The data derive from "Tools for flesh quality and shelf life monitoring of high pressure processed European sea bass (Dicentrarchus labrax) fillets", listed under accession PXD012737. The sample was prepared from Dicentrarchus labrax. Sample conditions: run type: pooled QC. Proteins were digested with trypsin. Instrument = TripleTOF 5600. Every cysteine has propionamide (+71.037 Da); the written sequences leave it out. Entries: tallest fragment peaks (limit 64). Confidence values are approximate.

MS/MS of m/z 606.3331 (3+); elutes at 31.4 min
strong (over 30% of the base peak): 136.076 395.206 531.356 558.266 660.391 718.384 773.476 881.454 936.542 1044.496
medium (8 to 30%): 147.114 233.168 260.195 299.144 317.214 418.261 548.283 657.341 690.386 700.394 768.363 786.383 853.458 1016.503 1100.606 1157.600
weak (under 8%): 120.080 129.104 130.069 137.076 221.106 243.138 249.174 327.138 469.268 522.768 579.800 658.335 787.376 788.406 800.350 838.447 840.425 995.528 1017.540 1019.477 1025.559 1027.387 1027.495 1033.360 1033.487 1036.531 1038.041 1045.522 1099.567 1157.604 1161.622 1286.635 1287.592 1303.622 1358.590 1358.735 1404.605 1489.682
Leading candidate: LRYDGIYYLEITGIK, very high, 99%
PTMs: none
Molecular formula: C86H133N19O24
Calculated monoisotopic mass: 1815.9771 Da
Cleavages seen: 10 of 14
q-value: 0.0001
From protein: Titin (A0A8P4FY84)
Position in protein: 1512-1526
Organism: Dicentrarchus labrax
Precursor neutral mass: 1815.977 Da
Residues whose order the peaks leave open: L1-D4, G5-I6
Peaks accounted for: 136.076 is imm(Y); 147.114 is y1; 260.195 is y2; 317.214 is y3; 418.261 is y4; 522.768 is b8++; 531.356 is y5; 548.283 is b4; 660.391 is y6; 718.384 is b6; 773.476 is y7; 853.458 is a7; 881.454 is b7; 936.542 is y8; 1027.495 is b8-NH3; 1044.496 is b8; 1157.600 is b9; 1286.635 is b10